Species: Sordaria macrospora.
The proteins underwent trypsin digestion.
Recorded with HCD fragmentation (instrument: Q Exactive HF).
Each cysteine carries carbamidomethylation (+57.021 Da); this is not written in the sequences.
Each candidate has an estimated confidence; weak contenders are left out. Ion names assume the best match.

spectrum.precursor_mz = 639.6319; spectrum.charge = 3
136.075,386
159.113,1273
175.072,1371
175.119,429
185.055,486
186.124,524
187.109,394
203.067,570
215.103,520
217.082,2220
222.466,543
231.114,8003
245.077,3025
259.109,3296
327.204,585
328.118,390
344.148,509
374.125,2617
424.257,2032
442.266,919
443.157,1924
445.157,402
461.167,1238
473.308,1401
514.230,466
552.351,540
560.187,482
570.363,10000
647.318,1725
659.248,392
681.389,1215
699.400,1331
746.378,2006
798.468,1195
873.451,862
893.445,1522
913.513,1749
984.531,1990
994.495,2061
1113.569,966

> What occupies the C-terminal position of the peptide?
The residue is lysine (K).

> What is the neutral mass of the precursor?
(m/z − 1.00728) × 3 = 1915.874 Da.

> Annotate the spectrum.
473.308 = y4 | 570.363 = y5 +P | 699.400 = y6 +E | 798.468 = y7 +V | 913.513 = y8 +D | 984.531 = y9 +A | 1113.569 = y10 +E | 259.109 = b2 +[Gln->pyro-Glu]-QF | 461.167 = b4 +DS | 552.351 = y5-H2O | 681.389 = y6-H2O | 443.157 = b4-H2O | 231.114 = a2 | 159.113 = int(SV-CO) | 175.072 = int(DS-CO) | 185.055 = int(DS-H2O) | 187.109 = int(SV) | 203.067 = int(DS) | 215.103 = int(VD) | 217.082 = int(DE-CO) | 245.077 = int(DE) | 327.204 = int(PTK) | 344.148 = int(VDE) | 424.257 = int(PPTK) | 445.157 = int(DEEA)

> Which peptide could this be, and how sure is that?
[Gln->pyro-Glu]-QFDSVDEEADVEPPTKK
Chance of being right: 0.99
Close rivals: none